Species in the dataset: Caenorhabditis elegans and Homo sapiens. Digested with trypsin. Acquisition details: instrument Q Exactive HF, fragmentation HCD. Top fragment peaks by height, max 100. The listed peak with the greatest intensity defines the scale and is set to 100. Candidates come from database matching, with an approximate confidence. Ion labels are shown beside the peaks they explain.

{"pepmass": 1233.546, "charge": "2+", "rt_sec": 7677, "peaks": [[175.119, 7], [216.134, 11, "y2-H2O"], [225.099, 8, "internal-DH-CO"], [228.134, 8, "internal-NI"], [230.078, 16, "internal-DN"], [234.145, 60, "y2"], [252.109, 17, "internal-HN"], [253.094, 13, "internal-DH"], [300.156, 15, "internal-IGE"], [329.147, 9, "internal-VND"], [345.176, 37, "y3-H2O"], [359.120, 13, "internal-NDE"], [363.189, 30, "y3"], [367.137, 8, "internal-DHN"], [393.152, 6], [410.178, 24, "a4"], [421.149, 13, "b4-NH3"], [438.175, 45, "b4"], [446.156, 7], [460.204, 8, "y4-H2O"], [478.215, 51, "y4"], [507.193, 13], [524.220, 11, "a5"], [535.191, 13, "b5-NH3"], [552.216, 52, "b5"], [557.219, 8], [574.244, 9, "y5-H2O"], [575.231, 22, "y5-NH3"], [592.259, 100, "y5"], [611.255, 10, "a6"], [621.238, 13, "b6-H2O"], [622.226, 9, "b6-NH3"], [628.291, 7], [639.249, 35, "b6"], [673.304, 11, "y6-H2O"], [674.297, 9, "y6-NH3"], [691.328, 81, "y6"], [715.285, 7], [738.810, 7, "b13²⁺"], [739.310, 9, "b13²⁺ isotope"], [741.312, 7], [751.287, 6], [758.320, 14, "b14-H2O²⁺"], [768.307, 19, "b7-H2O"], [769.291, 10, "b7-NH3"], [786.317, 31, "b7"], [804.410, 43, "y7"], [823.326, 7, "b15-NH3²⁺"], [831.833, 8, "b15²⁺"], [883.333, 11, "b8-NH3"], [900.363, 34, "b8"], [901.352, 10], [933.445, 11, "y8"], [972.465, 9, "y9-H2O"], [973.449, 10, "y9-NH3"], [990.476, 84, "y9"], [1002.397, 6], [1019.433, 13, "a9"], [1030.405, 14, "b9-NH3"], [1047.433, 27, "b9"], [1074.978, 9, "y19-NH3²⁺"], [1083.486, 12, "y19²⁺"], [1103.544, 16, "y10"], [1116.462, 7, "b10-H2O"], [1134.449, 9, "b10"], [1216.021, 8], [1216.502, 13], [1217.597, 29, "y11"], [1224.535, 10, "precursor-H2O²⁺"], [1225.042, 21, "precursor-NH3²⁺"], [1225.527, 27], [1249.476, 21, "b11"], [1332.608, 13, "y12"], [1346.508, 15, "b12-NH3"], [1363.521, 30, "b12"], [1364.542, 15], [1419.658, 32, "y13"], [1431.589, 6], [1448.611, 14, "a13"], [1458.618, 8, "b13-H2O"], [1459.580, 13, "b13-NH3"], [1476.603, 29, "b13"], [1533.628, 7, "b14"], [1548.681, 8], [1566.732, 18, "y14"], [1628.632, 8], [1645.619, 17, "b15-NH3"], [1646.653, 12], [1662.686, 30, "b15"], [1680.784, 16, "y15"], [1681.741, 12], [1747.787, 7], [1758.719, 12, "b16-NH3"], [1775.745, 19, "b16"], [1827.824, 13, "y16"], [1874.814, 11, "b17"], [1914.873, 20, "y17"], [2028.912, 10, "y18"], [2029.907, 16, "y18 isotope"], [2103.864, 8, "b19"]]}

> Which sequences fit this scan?
  NADHNSFNFSDNIGEIVNDESK [99%]

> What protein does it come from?
Heat shock protein Hsp-16.41 (hsp-16.41, P06581, Caenorhabditis elegans), residues 32 to 53 (not unique: other genes encoding it, 1).

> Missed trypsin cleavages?
Zero missed sites.

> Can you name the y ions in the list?
y2, y3, y4, y5, y6, y7, y8, y9, y10, y11, y12, y13, y14, y15, y16, y17, y18 and y19.